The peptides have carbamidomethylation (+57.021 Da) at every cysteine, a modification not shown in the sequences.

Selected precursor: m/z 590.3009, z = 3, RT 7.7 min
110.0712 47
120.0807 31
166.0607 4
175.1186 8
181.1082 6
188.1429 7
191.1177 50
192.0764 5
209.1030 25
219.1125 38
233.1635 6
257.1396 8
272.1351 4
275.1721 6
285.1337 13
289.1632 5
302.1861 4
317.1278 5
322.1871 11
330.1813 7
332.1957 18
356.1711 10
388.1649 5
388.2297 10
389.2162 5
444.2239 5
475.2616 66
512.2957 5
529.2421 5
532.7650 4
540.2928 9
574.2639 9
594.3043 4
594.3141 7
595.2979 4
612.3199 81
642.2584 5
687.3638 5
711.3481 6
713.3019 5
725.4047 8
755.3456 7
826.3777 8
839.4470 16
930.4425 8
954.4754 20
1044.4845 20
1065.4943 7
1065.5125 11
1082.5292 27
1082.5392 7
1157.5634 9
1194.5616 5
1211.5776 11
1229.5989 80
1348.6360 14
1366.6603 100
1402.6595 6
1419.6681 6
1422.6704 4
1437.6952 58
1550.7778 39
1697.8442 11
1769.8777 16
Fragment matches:
- 175.1186: y(1)
- 289.1632: y(2)
- 388.2297: y(3)
- 475.2616: y(4)
- 612.3199: y(5)
- 725.4047: y(6)
- 839.4470: y(7)
- 954.4754: y(8)
- 1082.5292: y(9)
- 1229.5989: y(10)
- 1366.6603: y(11)
- 1437.6952: y(12)
- 1550.7778: y(13)
- 1697.8442: y(14)
- 219.1125: b(2)
- 332.1957: b(3)
- 540.2928: b(5)
- 687.3638: b(6)
- 930.4425: b(8)
- 1044.4845: b(9)
- 1157.5634: b(10)
- 272.1351: y(2)-NH3
- 594.3141: y(5)-H2O
- 595.2979: y(5)-NH3
- 1065.5125: y(9)-NH3
- 532.7650: y(9)-H2O++
- 1348.6360: y(11)-H2O
- 191.1177: a(2)
- 512.2957: a(5)
- 181.1082: int. AH-CO
- 209.1030: int. AH
- 257.1396: int. HF-CO
- 285.1337: int. HF
- 322.1871: int. IAH
- 356.1711: int. AHF
- 110.0712: imm(H)
- 120.0807: imm(F)
Peptide matches:
  AFIAHFQDNLHSVNR | confident
Molecular formula: C79H117N25O22
Calculated mass: 1767.8805 Da
Mass error: +0.2 ppm
Explained intensity: 84%
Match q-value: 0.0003

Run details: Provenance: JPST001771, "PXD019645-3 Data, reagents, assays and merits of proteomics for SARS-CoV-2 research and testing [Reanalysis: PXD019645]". Sample conditions: material: cells. The digestion used trypsin. The peptides were measured on Orbitrap Fusion Lumos.